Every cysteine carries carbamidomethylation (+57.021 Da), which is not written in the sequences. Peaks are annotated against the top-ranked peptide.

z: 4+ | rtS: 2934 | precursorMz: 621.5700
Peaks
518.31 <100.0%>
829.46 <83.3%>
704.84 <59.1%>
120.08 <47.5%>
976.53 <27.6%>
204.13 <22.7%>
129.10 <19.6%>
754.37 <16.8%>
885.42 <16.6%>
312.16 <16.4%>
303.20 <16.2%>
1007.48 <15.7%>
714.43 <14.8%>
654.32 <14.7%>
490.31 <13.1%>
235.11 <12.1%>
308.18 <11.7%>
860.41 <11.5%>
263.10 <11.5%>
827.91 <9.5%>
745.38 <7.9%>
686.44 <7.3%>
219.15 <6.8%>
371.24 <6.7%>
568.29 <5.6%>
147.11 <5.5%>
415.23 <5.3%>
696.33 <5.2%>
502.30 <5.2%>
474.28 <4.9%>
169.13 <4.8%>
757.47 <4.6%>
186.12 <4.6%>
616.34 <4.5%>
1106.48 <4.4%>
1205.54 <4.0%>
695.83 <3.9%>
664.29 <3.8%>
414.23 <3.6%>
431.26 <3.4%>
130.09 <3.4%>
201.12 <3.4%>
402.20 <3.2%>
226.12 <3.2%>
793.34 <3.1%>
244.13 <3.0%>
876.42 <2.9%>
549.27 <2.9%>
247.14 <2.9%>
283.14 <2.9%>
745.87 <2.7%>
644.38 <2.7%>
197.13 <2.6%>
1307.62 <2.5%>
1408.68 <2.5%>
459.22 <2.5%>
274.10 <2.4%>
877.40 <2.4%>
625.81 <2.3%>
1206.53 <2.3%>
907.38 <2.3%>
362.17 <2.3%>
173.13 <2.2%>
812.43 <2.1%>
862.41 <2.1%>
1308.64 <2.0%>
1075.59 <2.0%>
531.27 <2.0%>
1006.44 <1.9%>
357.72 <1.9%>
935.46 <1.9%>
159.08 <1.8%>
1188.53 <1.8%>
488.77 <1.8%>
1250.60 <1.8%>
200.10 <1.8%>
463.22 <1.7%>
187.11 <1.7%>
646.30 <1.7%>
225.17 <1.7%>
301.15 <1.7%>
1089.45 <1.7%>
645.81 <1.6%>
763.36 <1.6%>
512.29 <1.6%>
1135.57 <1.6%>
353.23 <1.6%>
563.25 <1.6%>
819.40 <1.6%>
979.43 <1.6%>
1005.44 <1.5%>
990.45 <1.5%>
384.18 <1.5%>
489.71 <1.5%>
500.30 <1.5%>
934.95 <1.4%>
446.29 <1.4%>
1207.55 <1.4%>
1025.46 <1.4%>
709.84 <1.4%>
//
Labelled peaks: y_1 +K 147.11, y_2 +G 204.13, y_3 +V 303.20, y_4 +Q 431.26, y_5 +A 502.30, y_6 +N 616.34, y_7 +E 745.38, y_8 +D 860.41, y_9 +F 1007.48, y_10 +K 1135.57, y_10++ 568.29, y_11 +D 1250.60, y_11++ 625.81, y_12 +G 1307.62, y_12++ 654.32, y_13 +T 1408.68, y_13++ 704.84, y_14++ +V 754.37, y_15++ +F 827.91, y_16++ +D 885.42, y_17++ +V 934.95, b_3 +RIT 371.24, b_3++ 186.12, b_4 +F 518.31, b_5++ +P 308.18, b_6 +V 714.43, b_6++ 357.72, b_7 +D 829.46, b_7++ 415.23, b_8 +F 976.53, b_8++ 488.77, b_9 +V 1075.59, b_14++ 812.43, y_1-H2O 129.10, y_1-NH3 130.09, y_2-NH3 187.11, y_4-NH3 414.23, y_9-NH3 990.45, y_12-NH3++ 645.81, y_13-H2O++ 695.83, y_13-NH3++ 696.33, y_15-NH3++ 819.40, y_16-H2O++ 876.42, b_3-H2O 353.23, b_4-H2O 500.30, a_4 490.31, a_6 686.44, TG internal 159.08, PV-CO internal 169.13, VT-CO internal 173.13, PV internal 197.13, AQ internal 200.10, VT internal 201.12, FV-CO internal 219.15, DF-CO internal 235.11, DK internal 244.13, FV internal 247.14, DF internal 263.10, TGD internal 274.10, GDK internal 301.15, PVD internal 312.16, VDF internal 362.17, TGDK internal 402.20, FPVD internal 459.22, DFVT internal 463.22, imm(F) 120.08
Plausible peptides:
1. RITFPVDFVTGDKFDENAQVGK [99%]
Elemental formula: C112H171N29O35; Theoretical neutral mass: 2482.2492 Da; Error: +0.7 ppm; Matched intensity: 90%; Measured neutral mass: 2482.251 Da; Order not shown by the fragments: R1-T3

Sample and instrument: Source organism: Homo sapiens. Fragmentation: HCD.